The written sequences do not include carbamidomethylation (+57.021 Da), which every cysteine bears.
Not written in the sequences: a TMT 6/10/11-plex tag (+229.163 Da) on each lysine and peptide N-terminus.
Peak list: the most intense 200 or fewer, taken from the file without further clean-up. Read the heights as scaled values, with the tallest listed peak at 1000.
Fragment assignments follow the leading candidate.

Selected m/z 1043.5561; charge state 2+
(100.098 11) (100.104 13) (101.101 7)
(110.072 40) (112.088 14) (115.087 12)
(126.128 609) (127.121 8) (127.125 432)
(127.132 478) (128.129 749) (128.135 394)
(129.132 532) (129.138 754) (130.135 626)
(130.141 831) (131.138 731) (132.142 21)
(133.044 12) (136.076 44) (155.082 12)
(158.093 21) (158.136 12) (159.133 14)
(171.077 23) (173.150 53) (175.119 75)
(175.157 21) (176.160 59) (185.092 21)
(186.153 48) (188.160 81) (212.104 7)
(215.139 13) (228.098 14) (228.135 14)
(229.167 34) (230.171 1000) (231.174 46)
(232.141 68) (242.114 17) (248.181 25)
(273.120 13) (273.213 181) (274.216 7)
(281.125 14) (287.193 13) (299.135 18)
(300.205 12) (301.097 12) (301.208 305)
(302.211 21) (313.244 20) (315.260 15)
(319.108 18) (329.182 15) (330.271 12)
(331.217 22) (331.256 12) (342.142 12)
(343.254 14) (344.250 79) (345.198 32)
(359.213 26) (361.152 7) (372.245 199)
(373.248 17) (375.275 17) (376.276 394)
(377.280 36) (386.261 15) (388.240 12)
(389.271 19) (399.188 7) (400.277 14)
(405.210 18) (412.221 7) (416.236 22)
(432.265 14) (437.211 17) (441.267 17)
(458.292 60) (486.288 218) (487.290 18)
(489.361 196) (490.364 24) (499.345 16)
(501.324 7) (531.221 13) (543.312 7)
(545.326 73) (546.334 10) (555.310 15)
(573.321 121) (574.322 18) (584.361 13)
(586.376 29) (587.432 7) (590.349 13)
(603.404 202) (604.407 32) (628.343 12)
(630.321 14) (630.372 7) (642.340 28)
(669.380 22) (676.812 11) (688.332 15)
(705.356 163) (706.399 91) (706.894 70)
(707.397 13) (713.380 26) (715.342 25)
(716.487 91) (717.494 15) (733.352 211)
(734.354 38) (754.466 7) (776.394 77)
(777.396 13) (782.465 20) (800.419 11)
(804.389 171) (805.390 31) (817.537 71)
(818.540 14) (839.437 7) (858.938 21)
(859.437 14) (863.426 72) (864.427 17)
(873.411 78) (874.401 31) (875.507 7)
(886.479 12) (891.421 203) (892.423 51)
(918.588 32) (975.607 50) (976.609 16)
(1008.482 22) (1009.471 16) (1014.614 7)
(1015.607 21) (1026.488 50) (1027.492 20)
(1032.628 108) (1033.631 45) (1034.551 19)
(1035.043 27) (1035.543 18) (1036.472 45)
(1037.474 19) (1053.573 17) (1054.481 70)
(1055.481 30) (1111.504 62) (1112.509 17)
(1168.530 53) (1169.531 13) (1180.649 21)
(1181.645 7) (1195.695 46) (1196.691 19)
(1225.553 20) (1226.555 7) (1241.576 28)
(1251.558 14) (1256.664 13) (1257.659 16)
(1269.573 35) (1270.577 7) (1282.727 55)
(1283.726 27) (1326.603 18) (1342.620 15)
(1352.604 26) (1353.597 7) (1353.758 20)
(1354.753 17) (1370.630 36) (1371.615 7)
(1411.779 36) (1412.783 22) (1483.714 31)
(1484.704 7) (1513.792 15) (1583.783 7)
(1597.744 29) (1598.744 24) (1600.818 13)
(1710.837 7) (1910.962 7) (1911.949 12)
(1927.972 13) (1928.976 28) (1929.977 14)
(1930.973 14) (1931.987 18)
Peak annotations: 376.276 y_1 +K, 489.361 y_2 +L, 603.404 y_3 +N, 716.487 y_4 +L, 817.537 y_5 +T, 918.588 y_6 +T, 975.607 y_7 +G, 1032.628 y_8 +G, 1195.695 y_9 +Y, 1282.727 y_10 +S, 1353.758 y_11 +A, 1513.792 y_12 +C, 1600.818 y_13 +S, 301.208 b_1 +A, 372.245 b_2 +A, 486.288 b_3 +N, 573.321 b_4 +S, 733.352 b_5 +C, 804.389 b_6 +A, 891.421 b_7 +S, 1054.481 b_8 +Y, 1111.504 b_9 +G, 1168.530 b_10 +G, 1269.573 b_11 +T, 1370.630 b_12 +T, 1483.714 b_13 +L, 1597.744 b_14 +N, 1710.837 b_15 +L, 586.376 y_3-NH3, 1014.614 y_8-H2O, 1015.607 y_8-NH3, 1583.783 y_13-NH3, 555.310 b_4-H2O, 715.342 b_5-H2O, 873.411 b_7-H2O, 874.401 b_7-NH3, 1036.472 b_8-H2O, 1251.558 b_11-H2O, 1352.604 b_12-H2O, 273.213 a_1, 344.250 a_2, 458.292 a_3, 545.326 a_4, 705.356 a_5, 776.394 a_6, 863.426 a_7, 1026.488 a_8, 1241.576 a_11, 1342.620 a_12, 1034.551 parent-H2O²⁺, 1035.043 parent-NH3²⁺, 215.139 internal TL, 228.135 internal LN, 273.120 internal ANS, 301.097 internal SCA-H2O, 319.108 internal SCA, 329.182 internal TLN, 133.044 immonium C(cam), 136.076 immonium Y, 230.171 whole tag, 126.128 reporter ion, 127.121 reporter ion, 127.125 reporter ion, 127.132 reporter ion, 128.129 reporter ion, 128.135 reporter ion, 129.132 reporter ion, 129.138 reporter ion, 130.135 reporter ion, 130.141 reporter ion, 131.138 reporter ion, 132.142 reporter ion isotope, 231.174 whole tag isotope, 274.216 a_1 isotope, 302.211 b_1 isotope, 373.248 b_2 isotope, 377.280 y_1 isotope, 487.290 b_3 isotope, 490.364 y_2 isotope, 546.334 a_4 isotope, 574.322 b_4 isotope, 604.407 y_3 isotope, 717.494 y_4 isotope, 734.354 b_5 isotope, 777.396 a_6 isotope, 805.390 b_6 isotope, 818.540 y_5 isotope, 864.427 a_7 isotope, 892.423 b_7 isotope, 976.609 y_7 isotope, 1027.492 a_8 isotope, 1033.631 y_8 isotope, 1035.543 parent-NH3²⁺ isotope, 1037.474 b_8-H2O isotope, 1055.481 b_8 isotope, 1112.509 b_9 isotope, 1169.531 b_10 isotope, 1196.691 y_9 isotope, 1270.577 b_11 isotope, 1283.726 y_10 isotope, 1353.597 b_12-H2O isotope, 1354.753 y_11 isotope, 1598.744 b_14 isotope
Possible peptides:
1. AANSCASYGGTTLNLK, secure, 99%
Modified residues: only the fixed ones; Mass error: +2.2 ppm; Protein match: LIM and calponin homology domains-containing protein 1 (Limch1, Q3UH68); Protein positions: 136-151; Organism: Mus musculus

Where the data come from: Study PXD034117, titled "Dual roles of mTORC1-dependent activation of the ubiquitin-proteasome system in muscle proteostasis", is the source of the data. Biological source: Mus musculus. Sample conditions: material: skeletal muscle. Proteolysis: trypsin. Data were collected on Q Exactive HF.